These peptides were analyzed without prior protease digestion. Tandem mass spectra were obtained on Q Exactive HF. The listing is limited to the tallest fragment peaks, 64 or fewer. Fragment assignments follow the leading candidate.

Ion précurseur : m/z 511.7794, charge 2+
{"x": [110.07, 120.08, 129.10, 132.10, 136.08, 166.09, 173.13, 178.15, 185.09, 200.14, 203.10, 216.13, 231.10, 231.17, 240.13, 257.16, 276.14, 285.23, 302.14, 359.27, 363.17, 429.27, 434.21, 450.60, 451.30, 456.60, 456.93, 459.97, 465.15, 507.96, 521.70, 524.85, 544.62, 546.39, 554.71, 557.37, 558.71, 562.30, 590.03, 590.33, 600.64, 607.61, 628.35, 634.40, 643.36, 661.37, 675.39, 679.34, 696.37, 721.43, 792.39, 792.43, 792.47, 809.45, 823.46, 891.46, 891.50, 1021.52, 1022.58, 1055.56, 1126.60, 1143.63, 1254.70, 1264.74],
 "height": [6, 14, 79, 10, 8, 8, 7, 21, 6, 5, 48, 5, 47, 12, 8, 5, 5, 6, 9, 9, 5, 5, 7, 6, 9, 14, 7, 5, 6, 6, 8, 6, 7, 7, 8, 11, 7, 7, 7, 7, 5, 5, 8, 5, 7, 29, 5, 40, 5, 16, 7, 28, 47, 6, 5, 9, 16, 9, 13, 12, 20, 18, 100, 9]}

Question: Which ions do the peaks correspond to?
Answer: [(132.10, "y1+ +I"), (231.17, "y2+ +V"), (359.27, "y3+ +K"), (634.40, "y5+ +FQ"), (721.43, "y6+ +S"), (792.47, "y7+ +A"), (231.10, "b2+ +TE"), (302.14, "b3+ +A"), (792.39, "b7+"), (891.46, "b8+ +V"), (203.10, "a2+"), (363.17, "internal SFQ"), (434.21, "internal ASFQ"), (120.08, "imm F")]

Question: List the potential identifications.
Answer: TEASFQKVI (confident, 99%)

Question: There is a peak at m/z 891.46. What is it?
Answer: m/z 891.46: b8+, the first 8 residues (TEASFQKV), charge 1+.

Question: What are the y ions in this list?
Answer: y1, y2, y3, y5, y6 and y7.

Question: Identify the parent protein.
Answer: Zinc finger protein 267 (ZNF267, Q14586), residues 91 to 99.